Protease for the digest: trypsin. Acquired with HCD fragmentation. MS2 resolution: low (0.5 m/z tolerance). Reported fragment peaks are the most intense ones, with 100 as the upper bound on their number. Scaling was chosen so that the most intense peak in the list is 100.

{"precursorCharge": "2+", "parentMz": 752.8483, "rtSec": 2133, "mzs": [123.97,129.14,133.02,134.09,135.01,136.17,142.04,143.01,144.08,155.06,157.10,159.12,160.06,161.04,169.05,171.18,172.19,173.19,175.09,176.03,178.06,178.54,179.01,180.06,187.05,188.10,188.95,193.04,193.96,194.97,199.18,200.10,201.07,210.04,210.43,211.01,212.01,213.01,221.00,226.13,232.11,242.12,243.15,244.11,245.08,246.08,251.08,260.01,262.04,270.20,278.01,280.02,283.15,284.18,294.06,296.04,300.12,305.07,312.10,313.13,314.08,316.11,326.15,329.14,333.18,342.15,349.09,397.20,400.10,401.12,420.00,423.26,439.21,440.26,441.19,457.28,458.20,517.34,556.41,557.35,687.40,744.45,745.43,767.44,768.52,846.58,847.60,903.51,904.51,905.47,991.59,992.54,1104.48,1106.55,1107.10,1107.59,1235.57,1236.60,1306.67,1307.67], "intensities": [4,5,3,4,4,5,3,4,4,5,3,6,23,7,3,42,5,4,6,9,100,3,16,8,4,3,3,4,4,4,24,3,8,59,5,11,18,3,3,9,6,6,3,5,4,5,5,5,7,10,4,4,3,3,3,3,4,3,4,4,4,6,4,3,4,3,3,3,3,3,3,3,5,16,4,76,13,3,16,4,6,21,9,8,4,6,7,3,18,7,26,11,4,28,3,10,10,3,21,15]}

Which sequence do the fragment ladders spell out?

The precursor appears at m/z 752.8483 with charge 2+; its neutral mass is 1503.682 Da.

From the C-terminus, the y series, with water plus one proton (19.018) as its origin:
y1 175.09: +156.07 = R
y2 232.11: +57.02 = G
y4 457.28: +225.17 = a gap (could be K/Q + P, in either order)
y5 556.41: +99.13 = V
y6 687.40: +130.99 = M
y7 744.45: +57.05 = G
y8 904.51: +160.06 = C(+57.02)
y9 991.59: +87.08 = S
y10 1106.55: +114.96 = D
y11 1235.57: +129.02 = E
y12 1306.67: +71.10 = A
Beyond the last y ion, up to the whole peptide (MH+): 198.02 = a gap (could be P + T, or V + V, in either order)

The b-ion series, read from the N-terminus, with a start of 1.007 (one proton):
b2 199.18: +198.17 = a gap (could be P + T, or V + V, in either order)
b3 270.20: +71.02 = A

Sequence with mass gaps: [198.17 Da]AEDSC[Carbamidomethyl]GMV[225.17 Da]GR.

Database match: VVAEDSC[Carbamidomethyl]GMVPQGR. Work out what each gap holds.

198.17 = VV (calculated 198.137)
225.17 = PQ (calculated 225.111)
Total: 1503.681 Da calculated, 1503.682 Da from the precursor.

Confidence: 0.99
Fragment matches:
171.18  a_2
175.09  y_1
199.18  b_2
232.11  y_2
270.20  b_3
440.26  y_4-NH3
441.19  y_4-NH3 M+1
457.28  y_4
458.20  y_4 M+1
556.41  y_5
557.35  y_5 M+1
687.40  y_6
744.45  y_7
745.43  y_7 M+1
904.51  y_8
905.47  y_8 M+1
991.59  y_9
992.54  y_9 M+1
1106.55  y_10
1235.57  y_11
1236.60  y_11 M+1
1306.67  y_12
1307.67  y_12 M+1